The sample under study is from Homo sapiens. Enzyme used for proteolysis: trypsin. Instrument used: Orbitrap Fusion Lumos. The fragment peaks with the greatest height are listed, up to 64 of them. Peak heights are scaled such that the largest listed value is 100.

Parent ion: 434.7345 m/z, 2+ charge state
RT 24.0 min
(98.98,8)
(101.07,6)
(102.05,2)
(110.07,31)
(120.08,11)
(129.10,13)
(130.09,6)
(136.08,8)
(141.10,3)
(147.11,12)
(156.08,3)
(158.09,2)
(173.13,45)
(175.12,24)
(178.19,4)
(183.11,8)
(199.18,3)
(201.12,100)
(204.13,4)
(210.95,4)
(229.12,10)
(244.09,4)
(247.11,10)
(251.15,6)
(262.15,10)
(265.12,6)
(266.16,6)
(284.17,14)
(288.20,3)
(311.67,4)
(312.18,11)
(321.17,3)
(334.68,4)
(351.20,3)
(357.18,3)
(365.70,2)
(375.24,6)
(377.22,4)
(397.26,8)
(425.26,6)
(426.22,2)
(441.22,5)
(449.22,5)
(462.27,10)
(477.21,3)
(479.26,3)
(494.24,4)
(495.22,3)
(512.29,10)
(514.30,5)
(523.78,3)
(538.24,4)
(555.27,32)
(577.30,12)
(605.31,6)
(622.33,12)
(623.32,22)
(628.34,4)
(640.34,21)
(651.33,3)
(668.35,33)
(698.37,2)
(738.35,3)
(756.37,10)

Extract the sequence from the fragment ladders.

Precursor at m/z 434.7345 and 2+, hence neutral mass 867.454 Da.

y series, read from the C-terminus, beginning at water plus a proton (19.018):
y1 175.12: +156.10 = R
y2 262.15: +87.03 = S
y3 375.24: +113.09 = L/I
y5 640.34: +265.10 = a gap (could be H + Q, in either order)
MH+ minus the last y ion: 228.12 = a gap (could be D + L/I, or E + V, in either order)

Here is the b series, read from the N-terminus and starting from a proton (1.007):
b2 229.12: +228.11 = a gap (could be D + L/I, or E + V, or M + P, in either order)
b3 357.18: +128.06 = Q
b4 494.24: +137.06 = H
The last b ion falls 356.21 short of MH+ minus water, which corresponds to residues left unassigned

Together the steps give <gap 228.11>QHLSR, with each open stretch written as its mass. Leu and Ile weigh the same, so both are written L.

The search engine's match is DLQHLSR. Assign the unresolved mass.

228.11 = DL (calculated 228.111)
The peptide's calculated mass is 867.456 Da.

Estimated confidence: 99%
Peak annotations: {"101.07": "immonium Q", "110.07": "immonium H", "158.09": "y1-NH3", "175.12": "y1", "201.12": "a2", "229.12": "b2", "251.15": "HL internal", "262.15": "y2", "357.18": "b3", "375.24": "y3", "377.22": "y6 2+", "426.22": "precursor-NH3 2+", "477.21": "b4-NH3", "494.24": "b4", "623.32": "y5-NH3", "640.34": "y5"}